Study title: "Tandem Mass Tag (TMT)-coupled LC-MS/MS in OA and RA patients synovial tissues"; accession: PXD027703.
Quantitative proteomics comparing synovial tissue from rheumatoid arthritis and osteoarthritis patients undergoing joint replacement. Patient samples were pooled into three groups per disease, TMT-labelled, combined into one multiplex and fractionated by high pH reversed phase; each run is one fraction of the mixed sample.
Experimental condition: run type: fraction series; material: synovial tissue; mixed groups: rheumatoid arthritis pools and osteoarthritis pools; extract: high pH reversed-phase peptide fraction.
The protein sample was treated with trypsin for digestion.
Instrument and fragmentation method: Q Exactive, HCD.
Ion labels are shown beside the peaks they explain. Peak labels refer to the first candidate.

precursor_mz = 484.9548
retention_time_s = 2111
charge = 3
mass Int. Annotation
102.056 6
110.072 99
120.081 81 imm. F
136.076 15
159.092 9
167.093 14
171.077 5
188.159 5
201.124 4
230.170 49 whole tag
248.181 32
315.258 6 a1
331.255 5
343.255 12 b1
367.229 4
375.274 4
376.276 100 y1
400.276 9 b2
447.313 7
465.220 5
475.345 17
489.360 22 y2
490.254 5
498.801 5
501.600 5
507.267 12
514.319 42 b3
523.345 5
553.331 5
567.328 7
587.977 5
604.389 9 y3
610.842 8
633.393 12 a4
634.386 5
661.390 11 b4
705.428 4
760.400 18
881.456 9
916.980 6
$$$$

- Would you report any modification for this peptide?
  The answer is yes: a TMT 6/10/11-plex tag on the N-terminus and a TMT 6/10/11-plex tag on K9.

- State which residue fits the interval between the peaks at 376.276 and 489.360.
  Gap: 113.084 | Match: leucine or isoleucine (L/I) | Residue mass: 113.084

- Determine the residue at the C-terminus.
  That is lysine (K).

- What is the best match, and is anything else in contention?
  (+229.16)-IGNFSTDIK(+229.16) - 0.99